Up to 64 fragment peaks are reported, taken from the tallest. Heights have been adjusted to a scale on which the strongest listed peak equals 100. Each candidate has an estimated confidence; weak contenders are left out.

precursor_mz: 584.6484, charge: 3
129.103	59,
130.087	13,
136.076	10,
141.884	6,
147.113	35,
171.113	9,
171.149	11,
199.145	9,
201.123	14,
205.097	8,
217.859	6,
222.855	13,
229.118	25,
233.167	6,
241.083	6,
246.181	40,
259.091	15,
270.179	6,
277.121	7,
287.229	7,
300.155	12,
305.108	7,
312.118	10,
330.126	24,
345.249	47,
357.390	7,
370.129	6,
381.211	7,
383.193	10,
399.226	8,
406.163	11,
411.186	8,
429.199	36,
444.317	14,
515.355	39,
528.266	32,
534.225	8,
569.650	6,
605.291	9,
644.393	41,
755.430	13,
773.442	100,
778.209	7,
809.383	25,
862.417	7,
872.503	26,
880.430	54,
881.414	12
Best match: AKFEEFGAVEEAVVVK
Conf.: very high, 99%
Formula: C81H126N18O25
Precursor error: +5.3 ppm
Matched intensity: 72%
Bond coverage: 10 of 15
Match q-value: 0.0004
From protein: RRM domain-containing protein (SMACR_04282, A0A8S9A220)
Protein positions: 20-35
Species: Sordaria macrospora
Order taken from the database: A1-E5, F6-G7
Assigned peaks:
129.103 → y1-H2O
130.087 → y1-NH3
147.113 → y1
171.113 → int(AV)
171.149 → int(VV-CO)
199.145 → int(VV)
201.123 → int(VE-CO)
205.097 → int(FG)
229.118 → int(VE)
241.083 → int(EE-H2O)
246.181 → y2
259.091 → int(EE)
270.179 → int(AVV)
300.155 → int(AVE)
345.249 → y3
399.226 → int(EAVV)
406.163 → int(FEE)
429.199 → int(AVEE)
444.317 → y4
515.355 → y5
605.291 → b5
644.393 → y6
755.430 → y7-H2O
773.442 → y7
809.383 → b7
862.417 → b8-H2O
872.503 → y8

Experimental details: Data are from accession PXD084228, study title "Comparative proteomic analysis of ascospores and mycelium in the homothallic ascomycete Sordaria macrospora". Species of origin: Sordaria macrospora. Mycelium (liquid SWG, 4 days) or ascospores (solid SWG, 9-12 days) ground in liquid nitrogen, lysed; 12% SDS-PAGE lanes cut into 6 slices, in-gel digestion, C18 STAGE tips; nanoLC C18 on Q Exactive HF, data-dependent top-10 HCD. Experimental condition: genotype: wild type; medium: SWG medium. enzyme=trypsin. Run on Q Exactive HF, fragmented with HCD.